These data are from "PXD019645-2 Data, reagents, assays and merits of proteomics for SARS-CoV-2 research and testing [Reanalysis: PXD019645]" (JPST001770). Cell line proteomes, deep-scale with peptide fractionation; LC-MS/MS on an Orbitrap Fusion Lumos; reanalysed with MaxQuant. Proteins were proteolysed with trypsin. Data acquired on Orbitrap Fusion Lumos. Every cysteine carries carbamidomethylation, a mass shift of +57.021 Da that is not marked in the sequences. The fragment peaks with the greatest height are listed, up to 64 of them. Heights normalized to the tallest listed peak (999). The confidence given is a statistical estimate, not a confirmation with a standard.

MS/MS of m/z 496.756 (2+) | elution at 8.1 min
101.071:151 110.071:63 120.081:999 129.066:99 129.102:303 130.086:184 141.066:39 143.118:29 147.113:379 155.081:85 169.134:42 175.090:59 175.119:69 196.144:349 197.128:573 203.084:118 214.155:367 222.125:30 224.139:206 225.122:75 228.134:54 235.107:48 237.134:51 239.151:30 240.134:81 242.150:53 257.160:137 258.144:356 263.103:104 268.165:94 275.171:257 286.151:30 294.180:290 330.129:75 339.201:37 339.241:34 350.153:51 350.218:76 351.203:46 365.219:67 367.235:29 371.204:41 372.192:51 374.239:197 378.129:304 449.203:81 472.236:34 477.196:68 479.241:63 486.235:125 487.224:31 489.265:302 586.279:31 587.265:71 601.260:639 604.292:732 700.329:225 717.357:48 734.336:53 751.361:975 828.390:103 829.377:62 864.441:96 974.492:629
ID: QLFDDVQK (confidence 0.99)
Modified residues: none
Chemical formula: C44H69N11O15
Monoisotopic mass: 991.4975 Da
Matched intensity: 70%
Bond coverage: 7 of 7
Stretches of unproven order: none
Matched peaks: 147.113 = y1, 275.171 = y2, 374.239 = y3, 489.265 = y4, 604.292 = y5, 751.361 = y6, 864.441 = y7, 242.150 = b2, 129.102 = y1-18, 130.086 = y1-17, 257.160 = y2-18, 258.144 = y2-17, 472.236 = y4-17, 586.279 = y5-18, 587.265 = y5-17, 734.336 = y6-17, 224.139 = b2-18, 225.122 = b2-17, 371.204 = b3-18, 372.192 = b3-17, 486.235 = b4-18, 601.260 = b5-18, 700.329 = b6-18, 828.390 = b7-18, 829.377 = b7-17, 101.071 = a1, 214.155 = a2, 228.134 = int. VQ, 235.107 = int. FD-28, 263.103 = int. FD, 330.129 = int. DDV, 378.129 = int. FDD, 477.196 = int. FDDV, 120.081 = immonium F